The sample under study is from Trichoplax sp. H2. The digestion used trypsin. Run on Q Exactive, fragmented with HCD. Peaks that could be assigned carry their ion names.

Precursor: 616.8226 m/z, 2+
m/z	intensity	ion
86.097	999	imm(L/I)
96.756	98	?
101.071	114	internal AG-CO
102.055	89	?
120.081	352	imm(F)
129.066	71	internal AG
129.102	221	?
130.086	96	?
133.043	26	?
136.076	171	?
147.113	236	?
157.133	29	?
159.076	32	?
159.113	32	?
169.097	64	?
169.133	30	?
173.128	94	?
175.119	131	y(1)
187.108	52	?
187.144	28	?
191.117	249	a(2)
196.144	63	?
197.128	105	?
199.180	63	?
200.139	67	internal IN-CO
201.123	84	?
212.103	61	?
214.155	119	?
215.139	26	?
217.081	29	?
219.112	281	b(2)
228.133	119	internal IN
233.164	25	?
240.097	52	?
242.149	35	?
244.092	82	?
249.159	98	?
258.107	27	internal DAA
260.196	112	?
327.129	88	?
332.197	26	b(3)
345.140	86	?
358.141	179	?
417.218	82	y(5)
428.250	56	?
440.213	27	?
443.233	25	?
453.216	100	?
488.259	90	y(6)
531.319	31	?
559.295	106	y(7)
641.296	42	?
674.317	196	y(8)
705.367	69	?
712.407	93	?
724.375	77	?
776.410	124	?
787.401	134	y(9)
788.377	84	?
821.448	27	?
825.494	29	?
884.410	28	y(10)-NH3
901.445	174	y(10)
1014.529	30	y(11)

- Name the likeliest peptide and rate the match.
  AFINLDAAGAGGR
Probability: 99%
Alternatives: none

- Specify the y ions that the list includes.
  y1, y5, y6, y7, y8, y9, y10 and y11.

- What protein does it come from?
  Uncharacterized protein (TRIADDRAFT_28009, B3S2G0, Trichoplax adhaerens), residues 253 to 265.

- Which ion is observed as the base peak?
  The identity of the m/z 86.097 peak is imm(L/I): the immonium ion of leucine or isoleucine.